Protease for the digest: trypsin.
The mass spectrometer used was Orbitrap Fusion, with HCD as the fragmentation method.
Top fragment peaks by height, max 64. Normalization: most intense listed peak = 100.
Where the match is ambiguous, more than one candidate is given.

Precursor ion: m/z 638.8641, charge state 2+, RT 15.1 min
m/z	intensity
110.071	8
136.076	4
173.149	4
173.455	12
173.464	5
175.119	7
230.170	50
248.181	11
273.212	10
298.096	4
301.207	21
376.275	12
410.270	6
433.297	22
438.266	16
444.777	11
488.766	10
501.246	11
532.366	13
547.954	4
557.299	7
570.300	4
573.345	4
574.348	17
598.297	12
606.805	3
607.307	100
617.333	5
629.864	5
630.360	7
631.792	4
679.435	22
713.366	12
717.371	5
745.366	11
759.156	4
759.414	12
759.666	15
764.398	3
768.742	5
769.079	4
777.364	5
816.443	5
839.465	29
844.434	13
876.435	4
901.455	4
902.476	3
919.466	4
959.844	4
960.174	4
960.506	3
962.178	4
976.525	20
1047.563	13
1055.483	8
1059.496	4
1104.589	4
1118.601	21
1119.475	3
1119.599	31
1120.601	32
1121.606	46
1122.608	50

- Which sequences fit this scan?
  (tmt)-AHC(cam)FVGK(tmt)
Chance of being right: 0.99
Close rivals: -

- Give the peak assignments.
  whole tag (230.170), y5 (839.465), y4 (679.435), y2 (433.297), b1 (301.207), y6 (976.525), b2 (438.266), b5 (844.434), y3 (532.366), y1 (376.275), b3 (598.297), b4 (745.366), y6++ (488.766), a1 (273.212), immonium H (110.071), prec-H2O++ isotope (630.360), a2 (410.270), prec-H2O++ (629.864), a4 (717.371), a5 (816.443), b6 (901.455), a3 (570.300)

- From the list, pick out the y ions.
  y1, y2, y3, y4, y5 and y6.

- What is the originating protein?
  Acrosin (ACR, P10323), residues 87 to 93.